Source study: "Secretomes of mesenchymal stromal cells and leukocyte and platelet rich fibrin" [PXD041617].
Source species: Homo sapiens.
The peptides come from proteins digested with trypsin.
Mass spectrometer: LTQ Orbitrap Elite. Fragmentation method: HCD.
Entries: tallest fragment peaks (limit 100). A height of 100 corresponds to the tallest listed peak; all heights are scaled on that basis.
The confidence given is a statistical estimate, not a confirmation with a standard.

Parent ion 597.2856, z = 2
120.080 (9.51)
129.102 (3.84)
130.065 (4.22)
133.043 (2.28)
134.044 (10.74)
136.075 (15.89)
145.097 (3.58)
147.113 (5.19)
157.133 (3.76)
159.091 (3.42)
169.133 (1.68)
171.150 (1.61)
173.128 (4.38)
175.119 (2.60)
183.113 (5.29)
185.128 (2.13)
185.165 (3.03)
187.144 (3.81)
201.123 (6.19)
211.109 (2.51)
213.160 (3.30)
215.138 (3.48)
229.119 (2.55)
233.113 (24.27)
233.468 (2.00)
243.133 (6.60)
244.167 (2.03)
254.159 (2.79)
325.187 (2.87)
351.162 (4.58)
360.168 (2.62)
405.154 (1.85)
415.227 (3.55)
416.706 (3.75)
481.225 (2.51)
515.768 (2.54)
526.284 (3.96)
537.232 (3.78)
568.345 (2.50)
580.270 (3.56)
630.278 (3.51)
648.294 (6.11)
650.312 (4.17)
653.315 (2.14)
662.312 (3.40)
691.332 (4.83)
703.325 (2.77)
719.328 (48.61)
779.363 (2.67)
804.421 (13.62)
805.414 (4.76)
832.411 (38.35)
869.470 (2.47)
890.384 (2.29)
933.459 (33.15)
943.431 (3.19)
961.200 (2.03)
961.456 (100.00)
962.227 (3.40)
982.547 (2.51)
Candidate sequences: {"RPC(cam)FSALEVD": "99%"}
Chemical formula: C51H80N14O17S
Calculated mass: 1192.5547 Da
Mass error: +1.7 ppm
Intensity explained: 73%
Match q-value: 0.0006
Protein match: Albumin (ALB, P02768)
Protein's organism: Homo sapiens
Order not shown by the fragments: R1-P2, C3-S5
Fragment annotation:
imm F: 120.080
imm C(cam): 133.043
y1: 134.044
internal AL-CO: 157.133
internal AL: 185.128
internal EV-CO: 201.123
internal EV-H2O: 211.109
internal LE-CO: 215.138
internal EV: 229.119
y2: 233.113
internal LE: 243.133
b2: 254.159
b6-H2O++: 351.162
b6++: 360.168
b7++: 416.706
b8++: 481.225
b5-H2O: 630.278
b5: 648.294
a6: 691.332
b6: 719.328
a7: 804.421
b7: 832.411
a8: 933.459
b8: 961.456